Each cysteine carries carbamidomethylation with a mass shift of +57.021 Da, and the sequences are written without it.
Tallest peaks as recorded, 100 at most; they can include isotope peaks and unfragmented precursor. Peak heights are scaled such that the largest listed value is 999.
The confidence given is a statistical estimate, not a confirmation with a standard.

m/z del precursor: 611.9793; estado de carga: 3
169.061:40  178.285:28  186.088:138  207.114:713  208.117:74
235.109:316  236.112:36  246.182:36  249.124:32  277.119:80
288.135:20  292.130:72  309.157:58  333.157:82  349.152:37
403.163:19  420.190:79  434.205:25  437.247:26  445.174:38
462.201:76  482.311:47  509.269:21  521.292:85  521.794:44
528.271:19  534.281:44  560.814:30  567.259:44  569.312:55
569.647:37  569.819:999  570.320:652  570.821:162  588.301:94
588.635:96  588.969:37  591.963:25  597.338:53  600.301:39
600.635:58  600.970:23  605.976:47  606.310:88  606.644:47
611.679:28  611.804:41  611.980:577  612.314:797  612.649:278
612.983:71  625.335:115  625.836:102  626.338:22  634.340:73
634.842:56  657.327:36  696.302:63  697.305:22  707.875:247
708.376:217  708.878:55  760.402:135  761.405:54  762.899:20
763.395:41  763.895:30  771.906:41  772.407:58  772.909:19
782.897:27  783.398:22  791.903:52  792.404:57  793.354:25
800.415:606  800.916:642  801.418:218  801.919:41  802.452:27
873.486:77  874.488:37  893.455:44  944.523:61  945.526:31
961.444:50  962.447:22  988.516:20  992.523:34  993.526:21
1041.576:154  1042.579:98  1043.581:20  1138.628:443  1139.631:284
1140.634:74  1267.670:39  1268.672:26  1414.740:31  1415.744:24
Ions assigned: 246.18: y2 +VK, 482.31: y4 +HV, 597.34: y5 +D, 760.40: y6 +Y, 873.49: y7 +L, 437.25: y7^2, 944.52: y8 +A, 1041.58: y9 +P, 521.29: y9^2, 1138.63: y10 +P, 569.82: y10^2, 1267.67: y11 +E, 634.34: y11^2, 1414.74: y12 +F, 707.88: y12^2, 771.91: y13^2 +Q, 800.42: y14^2 +G, 588.30: y15^3 +Y, 235.11: b2 +AY, 292.13: b3 +G, 420.19: b4 +Q, 567.26: b5 +F, 696.30: b6 +E, 793.35: b7 +P, 961.44: b9 +PA, 560.81: y10-H2O^2, 625.34: y11-H2O^2, 762.90: y13-H2O^2, 763.40: y13-NH3^2, 791.90: y14-NH3^2, 403.16: b4-NH3, 207.11: a2, 605.98: p-H2O^3, 611.98: p^3, 186.09: int(GQ), 249.12: int(FE-CO), 277.12: int(FE), 333.16: int(GQF), 349.15: int(YGQ), 462.20: int(GQFE), 657.33: int(PPALYD), 208.12: a2 isotope, 236.11: b2 isotope, 521.79: y9^2 isotope, 570.32: y10^2 isotope, 570.82: y10^2 2nd isotope, 588.64: y15^3 isotope, 588.97: y15^3 2nd isotope, 606.31: p-H2O^3 isotope, 606.64: p-H2O^3 2nd isotope, 612.31: p^3 isotope, 612.65: p^3 2nd isotope, 612.98: p^3 3rd isotope, 625.84: y11-H2O^2 isotope, 626.34: y11-H2O^2 2nd isotope, 634.84: y11^2 isotope, 697.31: b6 isotope, 708.38: y12^2 isotope, 708.88: y12^2 2nd isotope, 761.41: y6 isotope, 763.90: y13-NH3^2 isotope, 772.41: y13^2 isotope, 772.91: y13^2 2nd isotope, 792.40: y14-NH3^2 isotope, 800.92: y14^2 isotope, 801.42: y14^2 2nd isotope, 801.92: y14^2 3rd isotope, 874.49: y7 isotope, 945.53: y8 isotope, 962.45: b9 isotope, 1042.58: y9 isotope, 1043.58: y9 2nd isotope, 1139.63: y10 isotope, 1140.63: y10 2nd isotope, 1268.67: y11 isotope, 1415.74: y12 isotope
Matches: {"AYGQFEPPALYDHVVK": 0.99}
Mods: none | Molecular formula: C87H124N20O24 | From protein: Ribonucleoside-diphosphate reductase 1 subunit alpha (nrdA, P00452)

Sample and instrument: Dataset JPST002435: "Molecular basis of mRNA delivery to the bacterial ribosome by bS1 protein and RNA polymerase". Taxonomy: Escherichia coli. Conditions of this sample: fraction: peptide SEC fraction 10. enzyme=trypsin. Precursors were fragmented using HCD; instrument: Orbitrap Fusion Lumos.